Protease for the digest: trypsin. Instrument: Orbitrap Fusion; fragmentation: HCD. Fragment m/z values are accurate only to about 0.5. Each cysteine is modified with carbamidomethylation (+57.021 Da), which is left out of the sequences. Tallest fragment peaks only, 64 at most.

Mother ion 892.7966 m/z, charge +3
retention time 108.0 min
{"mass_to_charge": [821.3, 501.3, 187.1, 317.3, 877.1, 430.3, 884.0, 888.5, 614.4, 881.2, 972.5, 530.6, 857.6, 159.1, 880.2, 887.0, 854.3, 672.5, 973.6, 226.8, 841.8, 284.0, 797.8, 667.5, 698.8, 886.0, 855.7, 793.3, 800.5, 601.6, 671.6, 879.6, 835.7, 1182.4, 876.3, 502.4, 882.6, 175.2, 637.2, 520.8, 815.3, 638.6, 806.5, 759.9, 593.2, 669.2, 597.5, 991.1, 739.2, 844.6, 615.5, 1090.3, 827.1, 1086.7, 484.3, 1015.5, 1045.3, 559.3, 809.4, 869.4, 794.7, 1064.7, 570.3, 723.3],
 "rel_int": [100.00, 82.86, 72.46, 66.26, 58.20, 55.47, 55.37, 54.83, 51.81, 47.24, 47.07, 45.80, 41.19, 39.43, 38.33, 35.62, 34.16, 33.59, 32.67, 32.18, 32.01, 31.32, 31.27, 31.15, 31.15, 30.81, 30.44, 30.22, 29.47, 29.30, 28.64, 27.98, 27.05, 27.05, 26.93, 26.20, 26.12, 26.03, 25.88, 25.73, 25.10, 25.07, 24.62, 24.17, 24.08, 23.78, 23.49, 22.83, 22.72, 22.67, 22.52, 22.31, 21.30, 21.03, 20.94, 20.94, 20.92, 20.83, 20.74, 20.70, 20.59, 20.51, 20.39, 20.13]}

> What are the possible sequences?
SVPPMLLDGPGPTAEELDGWLAIAAR - 0.99

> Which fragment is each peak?
m/z 159.1: W immonium
m/z 175.2: y1
m/z 187.1: b2
m/z 317.3: y3
m/z 430.3: y4
m/z 501.3: y5
m/z 502.4: y5 iso1
m/z 614.4: y6
m/z 615.5: y6 iso1
m/z 667.5: b14++
m/z 672.5: y12++
m/z 800.5: y7
m/z 835.7: y16++
m/z 857.6: y8
m/z 884.0: y17++
m/z 887.0: prec-H2O+++
m/z 972.5: y9
m/z 973.6: y9 iso1
m/z 1064.7: b11

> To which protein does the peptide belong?
Putative NAD(P)H nitroreductase (TK0001_3556, A0A2N9AS25), residues 21 to 46.